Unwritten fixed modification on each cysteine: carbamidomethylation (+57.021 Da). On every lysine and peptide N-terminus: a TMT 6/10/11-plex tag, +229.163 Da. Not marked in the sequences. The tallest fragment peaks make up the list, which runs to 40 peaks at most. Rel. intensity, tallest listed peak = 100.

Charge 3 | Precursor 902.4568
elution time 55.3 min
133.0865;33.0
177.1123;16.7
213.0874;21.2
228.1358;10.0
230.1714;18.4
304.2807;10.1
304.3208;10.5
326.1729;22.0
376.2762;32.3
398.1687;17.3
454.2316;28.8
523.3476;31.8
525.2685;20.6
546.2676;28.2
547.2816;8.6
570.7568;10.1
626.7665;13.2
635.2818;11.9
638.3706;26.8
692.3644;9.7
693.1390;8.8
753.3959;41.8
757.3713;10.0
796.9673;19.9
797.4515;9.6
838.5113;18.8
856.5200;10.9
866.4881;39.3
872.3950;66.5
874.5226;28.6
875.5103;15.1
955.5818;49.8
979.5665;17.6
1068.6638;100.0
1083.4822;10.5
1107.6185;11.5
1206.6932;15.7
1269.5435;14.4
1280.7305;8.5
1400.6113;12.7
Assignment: NSDPNDPNGEMVVQLLDDFK
Assignment confidence: 99%
Competing matches: none found
Modified residues: only the fixed ones; Calculated monoisotopic mass: 2704.3420 Da; Bonds covered: 14 of 19; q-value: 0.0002; From protein: SRSF protein kinase 1 (Srpk1, A0A9K3Y6Q8); Organism: Rattus norvegicus; Order taken from the database: N1-D3, P4-N5, P7-N8, G9-E10
Fragment matches: 376.2762 (y1 +K) | 523.3476 (y2 +F) | 638.3706 (y3 +D) | 753.3959 (y4 +D) | 866.4881 (y5 +L) | 979.5665 (y6 +L) | 1107.6185 (y7 +Q) | 1206.6932 (y8 +V) | 546.2676 (b3 +NSD) | 757.3713 (b5 +PN) | 872.3950 (b6 +D) | 1083.4822 (b8 +PN) | 1269.5435 (b10 +GE) | 1400.6113 (b11 +M) | 213.0874 (DP internal) | 228.1358 (VQ internal) | 398.1687 (PNGE internal) | 230.1714 (cleaved tag)

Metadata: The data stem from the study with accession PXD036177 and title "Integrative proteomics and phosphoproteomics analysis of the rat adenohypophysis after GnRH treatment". Species of origin: Rattus norvegicus. Conditions of this sample: material: adenohypophysis; multiplexed conditions: negative control and GnRH (gonadorelin) treated. The digest was prepared with trypsin. Spectra were acquired by HCD fragmentation; the instrument was Q Exactive HF.